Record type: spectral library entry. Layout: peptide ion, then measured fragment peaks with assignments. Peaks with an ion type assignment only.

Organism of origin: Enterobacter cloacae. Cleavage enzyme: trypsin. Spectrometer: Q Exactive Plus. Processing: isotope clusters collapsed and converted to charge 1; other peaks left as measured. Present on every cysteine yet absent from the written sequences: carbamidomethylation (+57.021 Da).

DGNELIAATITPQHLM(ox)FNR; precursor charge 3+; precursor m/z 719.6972
mz: 1741.947 | y: 14 | id: y15
mz: 1628.865 | y: 19 | id: y14
mz: 1564.865 | y: 6 | id: y14-CH4SO
mz: 1515.778 | y: 27 | id: y13
mz: 1451.774 | y: 9 | id: y13-CH4SO
mz: 1444.743 | y: 17 | id: y12
mz: 1380.747 | y: 6 | id: y12-CH4SO
mz: 1373.706 | y: 15 | id: y11
mz: 1309.713 | y: 4 | id: y11-CH4SO
mz: 1272.656 | y: 5 | id: y10
mz: 1159.571 | y: 50 | id: y9
mz: 1095.575 | y: 7 | id: y9-CH4SO
mz: 1058.525 | y: 100 | id: y8
mz: 994.525 | y: 53 | id: y8-CH4SO
mz: 833.410 | y: 15 | id: y6
mz: 769.416 | y: 4 | id: y6-CH4SO
mz: 696.350 | y: 7 | id: y5
mz: 583.268 | y: 5 | id: y4
mz: 529.227 | y: 8 | id: b5
mz: 512.199 | y: 8 | id: b5-NH3
mz: 440.254 | y: 5 | id: int ITPQ
mz: 416.143 | y: 17 | id: b4
mz: 399.114 | y: 6 | id: b4-NH3
mz: 357.216 | y: 6 | id: int IAAT
mz: 287.099 | y: 12 | id: b3
mz: 269.088 | y: 4 | id: b3-H2O
mz: 244.130 | y: 7 | id: int AAT
mz: 244.094 | y: 7 | id: int NE
mz: 227.176 | y: 5 | id: int LI
mz: 226.119 | y: 7 | id: int PQ
mz: 215.140 | y: 12 | id: int TI
mz: 199.181 | y: 8 | id: int LI-CO
mz: 197.129 | y: 4 | id: int TI-H2O
mz: 187.145 | y: 7 | id: int TI-CO
mz: 185.129 | y: 7 | id: int IA
mz: 175.120 | y: 10 | id: y1
mz: 173.056 | y: 4 | id: b2
Certainty: 0.99

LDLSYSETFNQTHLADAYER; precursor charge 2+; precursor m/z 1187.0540
mz: 2373.106 | y: 100 | id: precursor
mz: 2144.993 | y: 17 | id: y18
mz: 2127.967 | y: 4 | id: y18-NH3
mz: 2031.903 | y: 12 | id: y17
mz: 2014.899 | y: 4 | id: y17-NH3
mz: 1944.877 | y: 8 | id: y16
mz: 1835.864 | y: 3 | id: b16
mz: 1781.819 | y: 27 | id: y15
mz: 1763.809 | y: 3 | id: y15-H2O
mz: 1720.825 | y: 2 | id: b15
mz: 1694.777 | y: 15 | id: y14
mz: 1676.765 | y: 2 | id: y14-H2O
mz: 1649.800 | y: 3 | id: b14
mz: 1565.738 | y: 25 | id: y13
mz: 1548.711 | y: 2 | id: y13-NH3
mz: 1536.706 | y: 5 | id: b13
mz: 1518.680 | y: 4 | id: b13-H2O
mz: 1464.690 | y: 19 | id: y12
mz: 1317.623 | y: 23 | id: y11
mz: 1300.594 | y: 3 | id: y11-NH3
mz: 1203.585 | y: 5 | id: y10
mz: 1130.506 | y: 2 | id: y19++
mz: 1075.520 | y: 21 | id: y9
mz: 1056.483 | y: 2 | id: b9
mz: 974.471 | y: 24 | id: y8
mz: 837.413 | y: 17 | id: y7
mz: 724.328 | y: 22 | id: y6
mz: 653.291 | y: 12 | id: y5
mz: 592.295 | y: 2 | id: b5
mz: 538.264 | y: 33 | id: y4
mz: 467.227 | y: 6 | id: y3
mz: 429.235 | y: 4 | id: b4
mz: 411.226 | y: 5 | id: b4-H2O
mz: 342.203 | y: 3 | id: b3
mz: 316.151 | y: 2 | id: int DLS
mz: 304.162 | y: 3 | id: y2
mz: 298.140 | y: 2 | id: int DLS-H2O
mz: 251.103 | y: 2 | id: int SY
mz: 229.119 | y: 5 | id: b2
mz: 201.123 | y: 2 | id: a2
mz: 175.119 | y: 9 | id: y1
Certainty: 0.99

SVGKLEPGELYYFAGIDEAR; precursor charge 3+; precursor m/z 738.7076
mz: 1336.685 | y: 9 | id: b12
mz: 1204.565 | y: 24 | id: y10
mz: 1173.620 | y: 34 | id: b11
mz: 1041.504 | y: 65 | id: y9
mz: 1010.556 | y: 62 | id: b10
mz: 992.540 | y: 7 | id: b10-H2O
mz: 982.563 | y: 4 | id: a10
mz: 897.472 | y: 48 | id: b9
mz: 878.442 | y: 100 | id: y8
mz: 806.409 | y: 13 | id: b15++
mz: 768.431 | y: 6 | id: b8
mz: 731.371 | y: 86 | id: y7
mz: 660.334 | y: 90 | id: y6
mz: 614.355 | y: 16 | id: b6
mz: 603.313 | y: 14 | id: y5
mz: 560.272 | y: 6 | id: int PGELY
mz: 490.227 | y: 15 | id: y4
mz: 428.253 | y: 3 | id: int GKLE
mz: 397.211 | y: 7 | id: int LEPG
mz: 375.201 | y: 19 | id: y3
mz: 327.134 | y: 5 | id: int YY
mz: 311.143 | y: 6 | id: int YF
mz: 299.141 | y: 7 | id: int YY-CO
mz: 284.124 | y: 9 | id: int EPG
mz: 283.145 | y: 11 | id: int YF-CO
mz: 246.157 | y: 12 | id: y2
mz: 243.136 | y: 4 | id: int LE
mz: 187.109 | y: 6 | id: b2
mz: 186.124 | y: 7 | id: int GK
mz: 175.120 | y: 16 | id: y1
mz: 159.113 | y: 12 | id: a2
Certainty: 0.99

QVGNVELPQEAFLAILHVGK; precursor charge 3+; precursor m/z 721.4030
mz: 1535.900 | y: 14 | id: y14
mz: 1422.815 | y: 100 | id: y13
mz: 1197.704 | y: 24 | id: y11
mz: 1147.576 | y: 9 | id: b11-H2O
mz: 1094.548 | y: 8 | id: b10
mz: 1076.538 | y: 16 | id: b10-H2O
mz: 1068.658 | y: 21 | id: y10
mz: 997.622 | y: 34 | id: y9
mz: 850.551 | y: 35 | id: y8
mz: 740.395 | y: 21 | id: b7
mz: 737.468 | y: 45 | id: y7
mz: 666.431 | y: 23 | id: y6
mz: 627.310 | y: 14 | id: b6
mz: 610.283 | y: 12 | id: b6-NH3
mz: 609.302 | y: 11 | id: b6-H2O
mz: 553.348 | y: 18 | id: y5
mz: 481.243 | y: 29 | id: b5-NH3
mz: 468.248 | y: 8 | id: int ELPQ
mz: 440.263 | y: 24 | id: y4
mz: 426.199 | y: 14 | id: int PQEA
mz: 382.173 | y: 12 | id: b4-NH3
mz: 355.162 | y: 42 | id: int PQE
mz: 337.151 | y: 8 | id: int PQE-H2O
mz: 303.203 | y: 11 | id: y3
mz: 204.135 | y: 9 | id: y2
mz: 200.140 | y: 22 | id: a2
Certainty: 0.99

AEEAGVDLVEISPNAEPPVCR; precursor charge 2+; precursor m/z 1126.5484
mz: 1794.905 | y: 3 | id: y16
mz: 1695.839 | y: 31 | id: y15
mz: 1580.823 | y: 6 | id: y14
mz: 1467.725 | y: 22 | id: y13
mz: 1368.661 | y: 73 | id: y12
mz: 1350.639 | y: 4 | id: y12-H2O
mz: 1239.620 | y: 22 | id: y11
mz: 1109.499 | y: 3 | id: y10-NH3
mz: 1108.528 | y: 3 | id: y10-H2O
mz: 1039.501 | y: 70 | id: y9
mz: 1013.483 | y: 12 | id: b10
mz: 995.477 | y: 2 | id: b10-H2O
mz: 942.453 | y: 2 | id: y8
mz: 884.437 | y: 11 | id: b9
mz: 866.426 | y: 3 | id: b9-H2O
mz: 828.401 | y: 2 | id: y7
mz: 785.367 | y: 15 | id: b8
mz: 767.359 | y: 5 | id: b8-H2O
mz: 757.370 | y: 11 | id: y6
mz: 672.287 | y: 6 | id: b7
mz: 654.277 | y: 4 | id: b7-H2O
mz: 628.325 | y: 100 | id: y5
mz: 611.304 | y: 10 | id: y5-NH3
mz: 557.258 | y: 6 | id: b6
mz: 531.272 | y: 4 | id: y4
mz: 529.264 | y: 4 | id: a6
mz: 458.188 | y: 3 | id: b5
mz: 401.167 | y: 3 | id: b4
mz: 335.150 | y: 5 | id: y2
mz: 330.130 | y: 6 | id: b3
mz: 272.124 | y: 2 | id: int GVD
mz: 201.087 | y: 7 | id: b2
mz: 175.119 | y: 3 | id: y1
Certainty: 0.99

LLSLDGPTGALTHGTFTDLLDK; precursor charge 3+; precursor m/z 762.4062
mz: 2059.039 | y: 94 | id: y20
mz: 2041.031 | y: 17 | id: y20-H2O
mz: 1972.001 | y: 26 | id: y19
mz: 1858.924 | y: 90 | id: y18
mz: 1840.916 | y: 13 | id: y18-H2O
mz: 1743.895 | y: 100 | id: y17
mz: 1725.894 | y: 11 | id: y17-H2O
mz: 1686.874 | y: 39 | id: y16
mz: 1488.776 | y: 20 | id: y14
mz: 1360.716 | y: 17 | id: y12
mz: 1247.629 | y: 27 | id: y11
mz: 1146.584 | y: 36 | id: y10
mz: 1009.523 | y: 35 | id: y9
mz: 488.310 | y: 16 | id: y4
mz: 375.226 | y: 13 | id: y3
mz: 314.208 | y: 21 | id: b3
mz: 296.197 | y: 21 | id: b3-H2O
mz: 262.140 | y: 23 | id: y2
mz: 256.129 | y: 11 | id: int GPT
mz: 227.176 | y: 39 | id: b2
mz: 201.124 | y: 19 | id: int LS
mz: 199.181 | y: 74 | id: a2
mz: 199.108 | y: 24 | id: int PT
mz: 173.129 | y: 30 | id: int LS-CO
mz: 171.113 | y: 33 | id: int PT-CO
Certainty: 0.99